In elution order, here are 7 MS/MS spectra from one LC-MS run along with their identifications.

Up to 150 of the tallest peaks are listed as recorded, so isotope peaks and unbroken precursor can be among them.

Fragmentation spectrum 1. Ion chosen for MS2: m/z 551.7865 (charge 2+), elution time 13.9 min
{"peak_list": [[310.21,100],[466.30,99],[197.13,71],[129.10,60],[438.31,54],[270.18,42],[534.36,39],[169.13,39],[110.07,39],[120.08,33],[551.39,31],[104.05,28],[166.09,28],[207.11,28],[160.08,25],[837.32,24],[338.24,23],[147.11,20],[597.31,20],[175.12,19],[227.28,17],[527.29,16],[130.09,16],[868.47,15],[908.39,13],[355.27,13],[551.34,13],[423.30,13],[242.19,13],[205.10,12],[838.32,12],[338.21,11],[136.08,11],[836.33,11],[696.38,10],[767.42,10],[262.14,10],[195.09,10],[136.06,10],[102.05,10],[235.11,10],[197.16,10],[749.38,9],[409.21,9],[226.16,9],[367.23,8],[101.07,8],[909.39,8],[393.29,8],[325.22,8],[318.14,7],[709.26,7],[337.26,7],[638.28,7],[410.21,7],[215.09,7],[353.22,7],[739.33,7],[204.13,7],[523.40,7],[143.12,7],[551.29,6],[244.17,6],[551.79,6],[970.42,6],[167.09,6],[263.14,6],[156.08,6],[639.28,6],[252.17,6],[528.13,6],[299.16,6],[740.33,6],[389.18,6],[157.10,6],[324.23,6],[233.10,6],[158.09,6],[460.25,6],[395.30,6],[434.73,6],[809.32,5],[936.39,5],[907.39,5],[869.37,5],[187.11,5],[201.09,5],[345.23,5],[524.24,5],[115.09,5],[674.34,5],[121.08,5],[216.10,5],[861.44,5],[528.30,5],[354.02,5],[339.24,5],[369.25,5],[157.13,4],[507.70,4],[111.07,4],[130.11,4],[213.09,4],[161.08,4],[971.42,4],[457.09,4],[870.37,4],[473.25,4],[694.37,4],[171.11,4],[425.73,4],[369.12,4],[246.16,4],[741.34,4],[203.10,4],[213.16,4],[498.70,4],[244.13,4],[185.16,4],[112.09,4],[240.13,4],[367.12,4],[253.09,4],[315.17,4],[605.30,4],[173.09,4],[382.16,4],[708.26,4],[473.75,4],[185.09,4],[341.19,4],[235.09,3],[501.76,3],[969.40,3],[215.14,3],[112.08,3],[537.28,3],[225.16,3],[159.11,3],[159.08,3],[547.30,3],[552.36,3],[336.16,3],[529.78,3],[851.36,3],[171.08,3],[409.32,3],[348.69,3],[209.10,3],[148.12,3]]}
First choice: SFTAVHDVAR
Certainty: 0.98
Theoretical neutral mass: 1101.5567 Da | Error: +1.6 ppm | Explained intensity: 16% | Backbone bonds with an ion: 8 of 9 | Precursor neutral mass: 1101.558 Da | Residues the ladder does not order: S1-F2
Labelled peaks:
- 175.12: y1
- 246.16: y2
- 345.23: y3
- 460.25: y4
- 597.31: y5
- 299.16: y5^2
- 696.38: y6
- 348.69: y6^2
- 767.42: y7
- 868.47: y8
- 434.73: y8^2
- 235.11: b2
- 336.16: b3
- 158.09: y1-NH3
- 425.73: y8-H2O^2
- 318.14: b3-H2O
- 389.18: b4-H2O
- 207.11: a2
- 551.79: precursor^2
- 110.07: imm(H)
- 112.09: imm(R-NH3)
- 120.08: imm(F)
- 111.07: imm(H) M+1
- 121.08: imm(F) M+1

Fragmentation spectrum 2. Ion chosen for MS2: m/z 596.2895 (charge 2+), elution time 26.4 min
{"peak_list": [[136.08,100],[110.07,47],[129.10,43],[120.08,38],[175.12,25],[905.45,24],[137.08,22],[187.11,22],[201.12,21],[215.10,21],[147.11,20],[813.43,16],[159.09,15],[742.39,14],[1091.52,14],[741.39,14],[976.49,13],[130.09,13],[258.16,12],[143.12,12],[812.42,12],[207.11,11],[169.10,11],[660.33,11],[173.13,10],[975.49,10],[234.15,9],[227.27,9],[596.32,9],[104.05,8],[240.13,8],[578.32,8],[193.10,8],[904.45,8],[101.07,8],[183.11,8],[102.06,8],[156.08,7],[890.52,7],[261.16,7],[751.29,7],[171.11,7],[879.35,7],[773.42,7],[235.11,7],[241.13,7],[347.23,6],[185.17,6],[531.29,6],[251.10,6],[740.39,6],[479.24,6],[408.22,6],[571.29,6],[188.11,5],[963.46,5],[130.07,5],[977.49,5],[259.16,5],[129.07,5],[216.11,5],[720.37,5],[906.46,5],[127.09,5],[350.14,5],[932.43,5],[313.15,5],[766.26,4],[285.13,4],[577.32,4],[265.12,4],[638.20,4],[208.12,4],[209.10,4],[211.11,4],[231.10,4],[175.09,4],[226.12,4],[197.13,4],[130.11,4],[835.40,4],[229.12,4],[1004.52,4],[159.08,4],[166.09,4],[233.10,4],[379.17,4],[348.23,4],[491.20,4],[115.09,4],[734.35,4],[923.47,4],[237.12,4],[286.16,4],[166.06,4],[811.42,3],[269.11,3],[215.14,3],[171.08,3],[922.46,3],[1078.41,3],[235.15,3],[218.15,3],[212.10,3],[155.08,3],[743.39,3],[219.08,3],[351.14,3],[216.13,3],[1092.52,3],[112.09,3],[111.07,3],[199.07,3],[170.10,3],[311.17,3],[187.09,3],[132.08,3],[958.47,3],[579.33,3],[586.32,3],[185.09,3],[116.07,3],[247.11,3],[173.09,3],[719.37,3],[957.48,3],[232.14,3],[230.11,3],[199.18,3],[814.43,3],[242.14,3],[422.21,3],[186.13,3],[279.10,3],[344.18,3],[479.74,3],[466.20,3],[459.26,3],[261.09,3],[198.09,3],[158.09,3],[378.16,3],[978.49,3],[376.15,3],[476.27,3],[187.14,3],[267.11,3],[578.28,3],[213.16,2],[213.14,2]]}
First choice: EVGATYYFNK
Certainty: 0.95
Theoretical neutral mass: 1190.5608 Da | Error: +3.1 ppm | Explained intensity: 28% | Backbone bonds with an ion: 7 of 9 | Precursor neutral mass: 1190.564 Da | Residues the ladder does not order: E1-V2, G3-A4
Labelled peaks:
- 147.11: y1
- 261.16: y2
- 408.22: y3
- 571.29: y4
- 734.35: y5
- 835.40: y6
- 963.46: y8
- 229.12: b2
- 129.10: y1-H2O
- 130.09: y1-NH3
- 211.11: b2-H2O
- 102.06: a1
- 201.12: a2
- 212.10: internal-GAT-H2O
- 230.11: internal-GAT
- 120.08: imm(F)
- 136.08: imm(Y)
- 130.11: y1-H2O M+1
- 137.08: imm(Y) M+1

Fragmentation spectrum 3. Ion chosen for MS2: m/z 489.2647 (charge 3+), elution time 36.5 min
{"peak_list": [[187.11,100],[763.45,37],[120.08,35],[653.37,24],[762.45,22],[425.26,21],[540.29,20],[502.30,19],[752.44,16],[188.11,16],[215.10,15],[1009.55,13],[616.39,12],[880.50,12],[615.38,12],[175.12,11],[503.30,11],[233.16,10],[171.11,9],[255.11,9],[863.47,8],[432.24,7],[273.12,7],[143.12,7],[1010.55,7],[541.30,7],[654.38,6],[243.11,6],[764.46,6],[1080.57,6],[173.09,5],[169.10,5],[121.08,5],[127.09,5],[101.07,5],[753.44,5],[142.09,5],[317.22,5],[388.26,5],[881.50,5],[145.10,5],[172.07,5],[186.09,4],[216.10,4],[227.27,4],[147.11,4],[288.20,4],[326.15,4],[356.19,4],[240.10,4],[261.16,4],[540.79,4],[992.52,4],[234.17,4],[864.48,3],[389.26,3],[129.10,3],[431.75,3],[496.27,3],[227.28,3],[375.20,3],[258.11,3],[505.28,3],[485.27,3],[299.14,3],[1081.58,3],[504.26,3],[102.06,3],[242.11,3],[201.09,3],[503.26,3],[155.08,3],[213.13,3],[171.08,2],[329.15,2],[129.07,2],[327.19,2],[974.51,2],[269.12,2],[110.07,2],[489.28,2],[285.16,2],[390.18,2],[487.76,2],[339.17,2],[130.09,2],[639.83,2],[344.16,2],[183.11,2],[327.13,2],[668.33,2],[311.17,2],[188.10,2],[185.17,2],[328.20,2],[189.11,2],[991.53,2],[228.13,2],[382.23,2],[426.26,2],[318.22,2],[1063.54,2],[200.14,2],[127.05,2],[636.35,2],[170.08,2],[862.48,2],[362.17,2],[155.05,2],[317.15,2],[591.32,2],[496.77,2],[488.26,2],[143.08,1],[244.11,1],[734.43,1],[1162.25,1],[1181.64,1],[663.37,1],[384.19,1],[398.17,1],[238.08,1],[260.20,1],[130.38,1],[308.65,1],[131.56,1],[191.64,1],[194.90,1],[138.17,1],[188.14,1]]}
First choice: LGNTAEQVIDHLR
Certainty: 0.99
Theoretical neutral mass: 1464.7685 Da | Error: +2.6 ppm | Explained intensity: 34% | Backbone bonds with an ion: 11 of 12 | Precursor neutral mass: 1464.772 Da | Residues the ladder does not order: L1-G2
Labelled peaks:
- 175.12: y1
- 288.20: y2
- 425.26: y3
- 213.13: y3^2
- 540.29: y4
- 653.37: y5
- 327.19: y5^2
- 752.44: y6
- 880.50: y7
- 1009.55: y8
- 505.28: y8^2
- 1080.57: y9
- 591.32: y10^2
- 171.11: b2
- 285.16: b3
- 636.35: y5-NH3
- 734.43: y6-H2O
- 862.48: y7-H2O
- 863.47: y7-NH3
- 431.75: y7-H2O^2
- 432.24: y7-NH3^2
- 991.53: y8-H2O
- 992.52: y8-NH3
- 496.27: y8-H2O^2
- 639.83: y11-NH3^2
- 668.33: y12-NH3^2
- 143.12: a2
- 255.11: internal-GNT-H2O
- 273.12: internal-GNT
- 329.15: internal-AEQ
- 344.16: internal-GNTA
- 101.07: imm(Q)
- 102.06: imm(E)
- 110.07: imm(H)
- 426.26: y3 M+1
- 496.77: y8-H2O^2 M+1
- 541.30: y4 M+1
- 654.38: y5 M+1
- 753.44: y6 M+1
- 864.48: y7-NH3 M+1
- 881.50: y7 M+1
- 1010.55: y8 M+1
- 1081.58: y9 M+1

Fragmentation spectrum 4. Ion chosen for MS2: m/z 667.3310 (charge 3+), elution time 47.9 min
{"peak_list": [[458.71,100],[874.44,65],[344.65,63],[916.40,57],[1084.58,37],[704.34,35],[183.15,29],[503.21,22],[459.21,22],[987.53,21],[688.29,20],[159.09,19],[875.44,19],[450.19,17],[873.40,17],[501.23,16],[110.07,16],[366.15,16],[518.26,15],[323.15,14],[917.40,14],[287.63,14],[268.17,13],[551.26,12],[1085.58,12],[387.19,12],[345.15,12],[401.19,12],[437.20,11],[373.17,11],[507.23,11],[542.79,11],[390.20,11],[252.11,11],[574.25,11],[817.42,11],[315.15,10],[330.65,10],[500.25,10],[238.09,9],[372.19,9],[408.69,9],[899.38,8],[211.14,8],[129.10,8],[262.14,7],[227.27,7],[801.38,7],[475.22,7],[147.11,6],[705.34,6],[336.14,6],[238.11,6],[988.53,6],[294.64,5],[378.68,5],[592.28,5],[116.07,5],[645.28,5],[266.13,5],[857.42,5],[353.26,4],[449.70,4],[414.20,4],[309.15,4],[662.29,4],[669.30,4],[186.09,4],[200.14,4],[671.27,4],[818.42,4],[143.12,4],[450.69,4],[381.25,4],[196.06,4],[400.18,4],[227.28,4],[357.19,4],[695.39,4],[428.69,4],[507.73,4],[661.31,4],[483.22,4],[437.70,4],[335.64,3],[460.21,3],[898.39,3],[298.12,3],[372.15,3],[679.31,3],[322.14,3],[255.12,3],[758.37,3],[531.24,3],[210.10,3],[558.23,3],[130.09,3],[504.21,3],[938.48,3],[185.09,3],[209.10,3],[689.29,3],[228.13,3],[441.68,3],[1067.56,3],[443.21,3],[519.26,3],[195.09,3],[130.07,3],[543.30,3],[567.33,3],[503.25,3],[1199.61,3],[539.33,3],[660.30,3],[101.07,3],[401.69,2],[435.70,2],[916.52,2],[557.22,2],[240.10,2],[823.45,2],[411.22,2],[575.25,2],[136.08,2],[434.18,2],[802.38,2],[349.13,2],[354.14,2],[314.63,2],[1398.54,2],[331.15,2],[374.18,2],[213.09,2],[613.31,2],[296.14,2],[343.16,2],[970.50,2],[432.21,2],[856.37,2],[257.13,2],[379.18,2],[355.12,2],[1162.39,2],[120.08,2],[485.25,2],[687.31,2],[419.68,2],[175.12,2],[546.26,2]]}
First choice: (carb)-GHQHANLDPLGLWQQDK
Certainty: 0.85
Theoretical neutral mass: 1998.9660 Da | Error: +2.6 ppm | Explained intensity: 81% | Backbone bonds with an ion: 15 of 16 | Precursor neutral mass: 1998.971 Da | Residues the ladder does not order: G1-H2
Labelled peaks:
- 147.11: y1
- 262.14: y2
- 390.20: y3
- 518.26: y4
- 704.34: y5
- 817.42: y6
- 874.44: y7
- 987.53: y8
- 1084.58: y9
- 542.79: y9^2
- 1199.61: y10
- 238.09: b2
- 366.15: b3
- 503.21: b4
- 252.11: b4^2
- 574.25: b5
- 287.63: b5^2
- 688.29: b6
- 344.65: b6^2
- 801.38: b7
- 401.19: b7^2
- 916.40: b8
- 458.71: b8^2
- 507.23: b9^2
- 592.28: b11^2
- 129.10: y1-H2O
- 130.09: y1-NH3
- 372.19: y3-H2O
- 373.17: y3-NH3
- 500.25: y4-H2O
- 501.23: y4-NH3
- 687.31: y5-NH3
- 857.42: y7-NH3
- 970.50: y8-NH3
- 1067.56: y9-NH3
- 349.13: b3-NH3
- 557.22: b5-NH3
- 671.27: b6-NH3
- 335.64: b6-H2O^2
- 336.14: b6-NH3^2
- 898.39: b8-H2O
- 899.38: b8-NH3
- 449.70: b8-H2O^2
- 450.19: b8-NH3^2
- 210.10: a2
- 475.22: a4
- 546.26: a5
- 660.30: a6
- 183.15: internal-PL-CO
- 185.09: internal-DP-CO
- 186.09: internal-AN
- 200.14: internal-NL-CO
- 209.10: internal-HA
- 211.14: internal-PL
- 213.09: internal-DP
- 228.13: internal-NL
- 257.13: internal-QQ
- 266.13: internal-HQ
- 268.17: internal-PLG
- 315.15: internal-WQ
- 323.15: internal-HAN
- 343.16: internal-NLD
- 357.19: internal-GLW
- 372.15: internal-QQD
- 381.25: internal-PLGL
- 414.20: internal-ANLD
- 443.21: internal-WQQ
- 558.23: internal-WQQD
- 567.33: internal-PLGLW
- 695.39: internal-PLGLWQ
- 101.07: imm(Q)
- 110.07: imm(H)
- 159.09: imm(W)
- 345.15: b6^2 M+1
- 374.18: y3-NH3 M+1
- 401.69: b7^2 M+1
- 450.69: b8-NH3^2 M+1
- 459.21: b8^2 M+1
- 504.21: b4 M+1
- 507.73: b9^2 M+1
- 519.26: y4 M+1
- 543.30: y9^2 M+1
- 575.25: b5 M+1
- 689.29: b6 M+1
- 705.34: y5 M+1
- 802.38: b7 M+1
- 818.42: y6 M+1
- 875.44: y7 M+1
- 917.40: b8 M+1
- 988.53: y8 M+1
- 1085.58: y9 M+1

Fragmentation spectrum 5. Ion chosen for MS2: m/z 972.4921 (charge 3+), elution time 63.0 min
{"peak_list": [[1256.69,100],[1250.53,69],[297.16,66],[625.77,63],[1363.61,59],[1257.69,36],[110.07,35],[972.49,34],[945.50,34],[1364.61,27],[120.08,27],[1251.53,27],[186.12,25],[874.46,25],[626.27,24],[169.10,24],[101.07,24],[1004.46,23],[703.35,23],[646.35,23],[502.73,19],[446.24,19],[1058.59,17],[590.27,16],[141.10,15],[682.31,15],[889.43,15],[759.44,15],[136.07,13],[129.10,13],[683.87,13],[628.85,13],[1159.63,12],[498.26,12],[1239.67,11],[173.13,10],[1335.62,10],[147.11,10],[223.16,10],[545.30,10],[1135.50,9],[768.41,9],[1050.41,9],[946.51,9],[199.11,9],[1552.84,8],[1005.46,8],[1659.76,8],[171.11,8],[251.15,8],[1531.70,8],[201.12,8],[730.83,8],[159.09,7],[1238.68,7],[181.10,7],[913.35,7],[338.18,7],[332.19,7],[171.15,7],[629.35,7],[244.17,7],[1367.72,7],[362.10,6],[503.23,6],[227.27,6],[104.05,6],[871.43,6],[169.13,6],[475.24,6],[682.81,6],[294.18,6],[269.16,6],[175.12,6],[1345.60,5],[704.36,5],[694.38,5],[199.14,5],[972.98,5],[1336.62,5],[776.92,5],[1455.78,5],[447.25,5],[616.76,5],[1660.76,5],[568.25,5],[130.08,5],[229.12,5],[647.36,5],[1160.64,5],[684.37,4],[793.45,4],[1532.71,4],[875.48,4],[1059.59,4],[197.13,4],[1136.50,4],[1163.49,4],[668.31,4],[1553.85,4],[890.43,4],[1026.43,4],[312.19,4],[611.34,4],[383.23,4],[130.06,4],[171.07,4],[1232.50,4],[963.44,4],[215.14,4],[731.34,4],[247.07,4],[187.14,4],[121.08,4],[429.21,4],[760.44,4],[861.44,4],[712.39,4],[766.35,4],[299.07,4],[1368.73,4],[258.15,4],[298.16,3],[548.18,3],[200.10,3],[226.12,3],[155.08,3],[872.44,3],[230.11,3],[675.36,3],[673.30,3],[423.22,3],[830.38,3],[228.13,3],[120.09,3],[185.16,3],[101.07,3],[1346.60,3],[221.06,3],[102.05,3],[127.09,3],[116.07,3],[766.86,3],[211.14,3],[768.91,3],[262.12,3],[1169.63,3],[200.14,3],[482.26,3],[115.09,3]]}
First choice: TVHHDLWDMDLPAQPTLADITVNGQK
Certainty: 0.90
Theoretical neutral mass: 2914.4283 Da | Error: +9.0 ppm | Explained intensity: 81% | Backbone bonds with an ion: 23 of 25 | Precursor neutral mass: 2914.454 Da | Residues the ladder does not order: T1-V2, G24-Q25
Labelled peaks:
- 147.11: y1
- 332.19: y3
- 446.24: y4
- 545.30: y5
- 646.35: y6
- 759.44: y7
- 874.46: y8
- 945.50: y9
- 1058.59: y10
- 1159.63: y11
- 1256.69: y12
- 628.85: y12^2
- 1455.78: y14
- 1552.84: y15
- 776.92: y15^2
- 201.12: b2
- 338.18: b3
- 475.24: b4
- 590.27: b5
- 703.35: b6
- 889.43: b7
- 1004.46: b8
- 502.73: b8^2
- 1135.50: b9
- 568.25: b9^2
- 1250.53: b10
- 625.77: b10^2
- 1363.61: b11
- 682.31: b11^2
- 730.83: b12^2
- 1531.70: b13
- 766.35: b13^2
- 1659.76: b14
- 830.38: b14^2
- 129.10: y1-H2O
- 130.08: y1-NH3
- 258.15: y2-NH3
- 429.21: y4-NH3
- 1238.68: y12-H2O
- 1239.67: y12-NH3
- 1367.72: y13-NH3
- 683.87: y13-H2O^2
- 768.41: y15-NH3^2
- 229.12: b4-H2O^2
- 616.76: b10-H2O^2
- 1345.60: b11-H2O
- 673.30: b11-H2O^2
- 173.13: a2
- 447.25: a4
- 675.36: a6
- 861.44: a7
- 1335.62: a11
- 141.10: internal-PA-CO
- 169.10: internal-PA
- 171.11: internal-PT-CO
- 181.10: internal-PT-H2O
- 187.14: internal-TL-CO
- 197.13: internal-TL-H2O
- 199.11: internal-PT
- 200.10: internal-AQ
- 211.14: internal-LP
- 215.14: internal-TL
- 226.12: internal-QP
- 247.07: internal-DM
- 294.18: internal-PTL-H2O
- 297.16: internal-PAQ
- 312.19: internal-PTL
- 362.10: internal-DMD
- 383.23: internal-PTLA
- 498.26: internal-PTLAD
- 503.23: internal-HHDL
- 548.18: internal-WDMD
- 611.34: internal-PTLADI
- 101.07: imm(Q)
- 104.05: imm(M)
- 110.07: imm(H)
- 159.09: imm(W)
- 298.16: internal-PAQ M+1
- 626.27: b10^2 M+1
- 629.35: y12^2 M+1
- 647.36: y6 M+1
- 682.81: b11^2 M+1
- 684.37: y13-H2O^2 M+1
- 704.36: b6 M+1
- 731.34: b12^2 M+1
- 760.44: y7 M+1
- 766.86: b13^2 M+1
- 768.91: y15-NH3^2 M+1
- 890.43: b7 M+1
- 946.51: y9 M+1
- 1005.46: b8 M+1
- 1059.59: y10 M+1
- 1136.50: b9 M+1
- 1160.64: y11 M+1
- 1251.53: b10 M+1
- 1257.69: y12 M+1
- 1336.62: a11 M+1
- 1346.60: b11-H2O M+1
- 1364.61: b11 M+1
- 1368.73: y13-NH3 M+1
- 1532.71: b13 M+1
- 1553.85: y15 M+1
- 1660.76: b14 M+1

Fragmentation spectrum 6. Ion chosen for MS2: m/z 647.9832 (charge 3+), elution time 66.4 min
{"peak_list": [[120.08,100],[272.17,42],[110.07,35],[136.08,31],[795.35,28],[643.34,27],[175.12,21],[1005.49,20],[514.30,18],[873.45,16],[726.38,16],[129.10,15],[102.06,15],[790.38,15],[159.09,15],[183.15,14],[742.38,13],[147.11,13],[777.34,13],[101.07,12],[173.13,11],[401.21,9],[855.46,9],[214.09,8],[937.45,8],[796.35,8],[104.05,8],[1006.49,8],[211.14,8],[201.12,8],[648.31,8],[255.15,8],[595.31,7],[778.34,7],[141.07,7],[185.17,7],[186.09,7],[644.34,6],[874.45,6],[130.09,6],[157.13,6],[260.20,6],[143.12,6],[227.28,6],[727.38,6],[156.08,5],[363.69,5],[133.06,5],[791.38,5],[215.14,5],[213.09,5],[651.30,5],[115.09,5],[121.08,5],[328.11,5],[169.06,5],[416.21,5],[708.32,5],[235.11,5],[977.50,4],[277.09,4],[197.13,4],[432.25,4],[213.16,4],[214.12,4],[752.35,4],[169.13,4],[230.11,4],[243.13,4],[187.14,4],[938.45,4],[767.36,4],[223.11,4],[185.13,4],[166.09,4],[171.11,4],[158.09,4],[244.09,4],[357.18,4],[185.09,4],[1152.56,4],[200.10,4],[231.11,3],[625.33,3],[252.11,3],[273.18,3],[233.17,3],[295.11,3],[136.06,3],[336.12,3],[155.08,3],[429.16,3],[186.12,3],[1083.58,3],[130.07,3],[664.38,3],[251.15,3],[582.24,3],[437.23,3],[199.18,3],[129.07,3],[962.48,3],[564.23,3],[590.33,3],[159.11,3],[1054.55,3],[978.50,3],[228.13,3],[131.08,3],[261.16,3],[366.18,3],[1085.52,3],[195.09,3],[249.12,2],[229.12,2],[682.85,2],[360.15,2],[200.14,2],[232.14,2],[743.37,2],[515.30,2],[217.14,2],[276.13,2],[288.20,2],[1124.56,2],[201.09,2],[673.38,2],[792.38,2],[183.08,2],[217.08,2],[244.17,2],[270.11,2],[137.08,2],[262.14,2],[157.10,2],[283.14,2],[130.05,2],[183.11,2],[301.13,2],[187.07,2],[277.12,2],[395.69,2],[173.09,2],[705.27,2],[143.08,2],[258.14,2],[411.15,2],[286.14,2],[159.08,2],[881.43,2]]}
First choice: (carb)-GIWNHGSPLFM(ox)EIEPR
Certainty: 0.85
Theoretical neutral mass: 1940.9203 Da | Error: +3.8 ppm | Explained intensity: 58% | Backbone bonds with an ion: 11 of 15 | Precursor neutral mass: 1940.928 Da | Residues the ladder does not order: G1-I2, W3-H5, P8-L9
Labelled peaks:
- 175.12: y1
- 272.17: y2
- 401.21: y3
- 514.30: y4
- 643.34: y5
- 790.38: y6
- 395.69: y6^2
- 937.45: y7
- 214.12: b2
- 651.30: b5
- 708.32: b6
- 795.35: b7
- 1005.49: b9
- 1152.56: b10
- 158.09: y1-NH3
- 255.15: y2-NH3
- 625.33: y5-H2O
- 726.38: y6-CH4SO
- 363.69: y6-CH4SO^2
- 873.45: y7-CH4SO
- 1083.58: y9-CH4SO
- 777.34: b7-H2O
- 186.12: a2
- 767.36: a7
- 977.50: a9
- 1124.56: a10
- 157.10: internal-SP-CO
- 183.15: internal-PL-CO
- 185.09: internal-SP
- 195.09: internal-HG
- 211.14: internal-PL
- 215.14: internal-EI-CO
- 233.17: internal-LF-CO
- 243.13: internal-EI
- 252.11: internal-NH
- 261.16: internal-LF
- 277.09: internal-M(ox)E
- 295.11: internal-FM(ox)
- 301.13: internal-WN
- 102.06: imm(E)
- 104.05: imm(M)
- 110.07: imm(H)
- 120.08: imm(F)
- 159.09: imm(W)
- 121.08: imm(F) M+1
- 273.18: y2 M+1
- 515.30: y4 M+1
- 644.34: y5 M+1
- 727.38: y6-CH4SO M+1
- 791.38: y6 M+1
- 792.38: y6 M+2
- 796.35: b7 M+1
- 874.45: y7-CH4SO M+1
- 938.45: y7 M+1
- 978.50: a9 M+1
- 1006.49: b9 M+1

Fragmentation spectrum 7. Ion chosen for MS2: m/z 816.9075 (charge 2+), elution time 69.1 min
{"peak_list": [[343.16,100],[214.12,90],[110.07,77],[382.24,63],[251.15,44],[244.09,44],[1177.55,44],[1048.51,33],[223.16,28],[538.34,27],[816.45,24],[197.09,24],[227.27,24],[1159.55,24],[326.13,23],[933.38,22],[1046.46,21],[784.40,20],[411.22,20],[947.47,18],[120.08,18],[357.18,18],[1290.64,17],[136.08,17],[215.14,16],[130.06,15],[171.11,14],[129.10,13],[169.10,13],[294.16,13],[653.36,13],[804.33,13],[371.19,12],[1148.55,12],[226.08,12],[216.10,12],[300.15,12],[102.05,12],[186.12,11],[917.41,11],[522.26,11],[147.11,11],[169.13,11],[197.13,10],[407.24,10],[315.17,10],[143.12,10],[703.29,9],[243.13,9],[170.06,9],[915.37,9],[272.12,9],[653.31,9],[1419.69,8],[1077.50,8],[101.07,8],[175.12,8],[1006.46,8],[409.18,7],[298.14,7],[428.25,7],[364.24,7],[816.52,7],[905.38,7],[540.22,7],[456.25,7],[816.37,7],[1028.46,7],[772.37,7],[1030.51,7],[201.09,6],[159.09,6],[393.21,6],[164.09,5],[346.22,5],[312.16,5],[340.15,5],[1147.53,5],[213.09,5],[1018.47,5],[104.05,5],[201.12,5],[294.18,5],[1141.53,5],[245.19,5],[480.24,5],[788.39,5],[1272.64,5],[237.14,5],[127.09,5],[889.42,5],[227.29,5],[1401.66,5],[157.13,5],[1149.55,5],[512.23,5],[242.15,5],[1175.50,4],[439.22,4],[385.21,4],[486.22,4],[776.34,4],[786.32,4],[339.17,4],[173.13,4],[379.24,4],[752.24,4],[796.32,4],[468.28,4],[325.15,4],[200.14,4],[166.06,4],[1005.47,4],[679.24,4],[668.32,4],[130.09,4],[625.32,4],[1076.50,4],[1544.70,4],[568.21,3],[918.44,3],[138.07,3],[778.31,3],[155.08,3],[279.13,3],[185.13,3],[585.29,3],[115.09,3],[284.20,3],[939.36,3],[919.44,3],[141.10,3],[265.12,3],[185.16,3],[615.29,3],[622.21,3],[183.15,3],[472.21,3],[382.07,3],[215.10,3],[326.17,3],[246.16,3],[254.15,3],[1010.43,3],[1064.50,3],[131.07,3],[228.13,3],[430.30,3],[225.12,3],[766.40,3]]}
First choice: VNEIETYMDGVHLI
Certainty: 0.90
Theoretical neutral mass: 1631.7865 Da | Error: +8.5 ppm | Explained intensity: 58% | Backbone bonds with an ion: 10 of 13 | Precursor neutral mass: 1631.800 Da | Residues the ladder does not order: V1-N2, G10-V11
Labelled peaks:
- 245.19: y2
- 382.24: y3
- 538.34: y5
- 653.36: y6
- 784.40: y7
- 947.47: y8
- 1048.51: y9
- 1177.55: y10
- 1290.64: y11
- 1419.69: y12
- 214.12: b2
- 343.16: b3
- 456.25: b4
- 585.29: b5
- 364.24: y3-H2O
- 766.40: y7-H2O
- 1030.51: y9-H2O
- 1159.55: y10-H2O
- 1272.64: y11-H2O
- 1401.66: y12-H2O
- 197.09: b2-NH3
- 325.15: b3-H2O
- 326.13: b3-NH3
- 439.22: b4-NH3
- 186.12: a2
- 315.17: a3
- 428.25: a4
- 215.14: internal-EI-CO
- 216.10: internal-NE-CO
- 223.16: internal-HL-CO
- 225.12: internal-EI-H2O
- 226.08: internal-NE-H2O
- 237.14: internal-VH
- 243.13: internal-EI
- 244.09: internal-NE
- 251.15: internal-HL
- 265.12: internal-TY
- 272.12: internal-DGV
- 294.16: internal-GVH
- 339.17: internal-NEI-H2O
- 357.18: internal-NEI
- 407.24: internal-GVHL
- 409.18: internal-DGVH
- 486.22: internal-NEIE
- 102.05: imm(E)
- 104.05: imm(M)
- 110.07: imm(H)
- 136.08: imm(Y)

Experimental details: Digestion of the proteins employed trypsin. MS/MS fragmentation: HCD.